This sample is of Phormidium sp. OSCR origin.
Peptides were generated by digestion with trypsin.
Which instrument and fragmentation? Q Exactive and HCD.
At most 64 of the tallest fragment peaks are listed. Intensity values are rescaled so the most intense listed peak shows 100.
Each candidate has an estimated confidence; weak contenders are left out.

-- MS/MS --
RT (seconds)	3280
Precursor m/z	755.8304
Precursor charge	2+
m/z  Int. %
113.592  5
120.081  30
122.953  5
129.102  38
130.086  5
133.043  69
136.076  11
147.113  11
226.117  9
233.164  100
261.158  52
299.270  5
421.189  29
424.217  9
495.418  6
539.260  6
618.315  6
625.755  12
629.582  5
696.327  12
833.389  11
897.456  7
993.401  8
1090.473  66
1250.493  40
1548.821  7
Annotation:
147.113 → y1+ +K
424.217 → y3+ +YN
696.327 → y6+ +GSQ
833.389 → y7+ +H
1090.473 → y9+ +PC[+57.0215]
261.158 → b2+ +FI
421.189 → b3+ +C[+57.0215]
1250.493 → b10+
625.755 → b10++
129.102 → y1-H2O+
130.086 → y1-NH3+
233.164 → a2+
120.081 → F immonium
133.043 → C(cam) immonium
136.076 → Y immonium
Best hit: FIC[+57.0215]PC[+57.0215]HGSQYNK, near certain, 99%
Elemental formula: C65H95N19O19S2
Theoretical neutral mass: 1509.6493 Da
Error: -2.0 ppm
Bond coverage: 7 of 11
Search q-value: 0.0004
Residues the ladder does not order: F1-I2, P4-C5, G7-Q9